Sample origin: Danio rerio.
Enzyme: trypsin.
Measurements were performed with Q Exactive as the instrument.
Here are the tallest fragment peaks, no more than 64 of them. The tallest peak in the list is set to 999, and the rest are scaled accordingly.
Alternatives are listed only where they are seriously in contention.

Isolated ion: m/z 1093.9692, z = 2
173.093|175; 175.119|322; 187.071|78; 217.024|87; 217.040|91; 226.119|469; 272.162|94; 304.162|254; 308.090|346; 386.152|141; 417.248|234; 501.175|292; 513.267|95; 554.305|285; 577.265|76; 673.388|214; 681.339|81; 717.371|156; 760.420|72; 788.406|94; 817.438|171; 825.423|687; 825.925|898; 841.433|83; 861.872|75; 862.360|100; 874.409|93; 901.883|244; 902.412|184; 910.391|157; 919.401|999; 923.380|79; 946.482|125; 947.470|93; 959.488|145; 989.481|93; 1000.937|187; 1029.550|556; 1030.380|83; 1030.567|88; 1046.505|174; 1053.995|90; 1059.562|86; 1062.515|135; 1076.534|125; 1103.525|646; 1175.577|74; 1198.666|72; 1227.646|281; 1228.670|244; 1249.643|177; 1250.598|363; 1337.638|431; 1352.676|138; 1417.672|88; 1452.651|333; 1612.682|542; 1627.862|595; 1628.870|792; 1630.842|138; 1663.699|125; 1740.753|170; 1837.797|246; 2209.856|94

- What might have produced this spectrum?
  1. GEYPQC[+57.0215]DSFGGSNAYHIER (0.99)

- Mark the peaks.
  175.119 -> y1; 187.071 -> b2; 304.162 -> y2; 386.152 -> internal PQC[+57.0215]; 417.248 -> y3; 501.175 -> internal PQC[+57.0215]D; 554.305 -> y4; 717.371 -> y5; 788.406 -> y6; 861.872 -> y15-H2O 2+; 862.360 -> y15-NH3 2+; 910.391 -> y16-H2O 2+; 919.401 -> y16 2+; 989.481 -> y8; 1000.937 -> y17 2+; 1046.505 -> y9; 1103.525 -> y10; 1250.598 -> y11; 1337.638 -> y12; 1452.651 -> y13; 1612.682 -> y14; 1740.753 -> y15; 1837.797 -> y16

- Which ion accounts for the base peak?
  mz=919.401; ion=y16 2+; description=the last 16 residues (PQCDSFGGSNAYHIER), charge 2+